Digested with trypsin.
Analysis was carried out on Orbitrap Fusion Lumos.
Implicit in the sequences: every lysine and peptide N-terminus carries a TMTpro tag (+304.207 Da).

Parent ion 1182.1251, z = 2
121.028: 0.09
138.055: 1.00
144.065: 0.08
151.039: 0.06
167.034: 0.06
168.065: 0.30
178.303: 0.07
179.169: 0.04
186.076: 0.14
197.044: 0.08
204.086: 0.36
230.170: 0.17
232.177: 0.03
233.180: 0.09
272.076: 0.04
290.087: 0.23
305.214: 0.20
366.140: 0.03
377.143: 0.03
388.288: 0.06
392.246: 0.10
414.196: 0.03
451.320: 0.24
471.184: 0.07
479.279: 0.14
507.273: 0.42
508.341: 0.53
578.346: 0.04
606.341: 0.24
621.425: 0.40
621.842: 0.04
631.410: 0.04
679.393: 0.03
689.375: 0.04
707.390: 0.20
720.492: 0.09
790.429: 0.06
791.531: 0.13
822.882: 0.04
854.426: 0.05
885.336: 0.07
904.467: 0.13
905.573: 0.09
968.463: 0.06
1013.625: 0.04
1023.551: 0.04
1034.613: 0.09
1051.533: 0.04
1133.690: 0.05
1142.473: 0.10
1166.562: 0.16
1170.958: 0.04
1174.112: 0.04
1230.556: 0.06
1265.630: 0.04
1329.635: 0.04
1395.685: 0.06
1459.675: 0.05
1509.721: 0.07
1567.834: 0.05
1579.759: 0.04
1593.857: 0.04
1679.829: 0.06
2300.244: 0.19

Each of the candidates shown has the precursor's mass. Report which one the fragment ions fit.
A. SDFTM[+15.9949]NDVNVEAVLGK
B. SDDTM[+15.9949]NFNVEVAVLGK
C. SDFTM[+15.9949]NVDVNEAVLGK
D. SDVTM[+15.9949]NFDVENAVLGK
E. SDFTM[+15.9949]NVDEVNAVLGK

D (SDVTM[+15.9949]NFDVENAVLGK). b and y ions with a match: 9 for A, 7 for B, 11 for C, 16 for D and 10 for E.

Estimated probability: 0.99
Fragment assignments:
ion	m/z
whole tag	305.214
int NFD	377.143
b1	392.246
int VENA	414.196
y1	451.320
a2	479.279
b2	507.273
y2	508.341
a3	578.346
b3	606.341
y3	621.425
a4	679.393
b4-H2O	689.375
b4	707.390
y4	720.492
b5-CH4SO	790.429
y5	791.531
b5	854.426
b6-CH4SO	904.467
y6	905.573
b6	968.463
y7	1034.613
b7-CH4SO	1051.533
y8	1133.690
b8-CH4SO	1166.562
b8	1230.556
b9-CH4SO	1265.630
b9	1329.635
b12-CH4SO	1579.759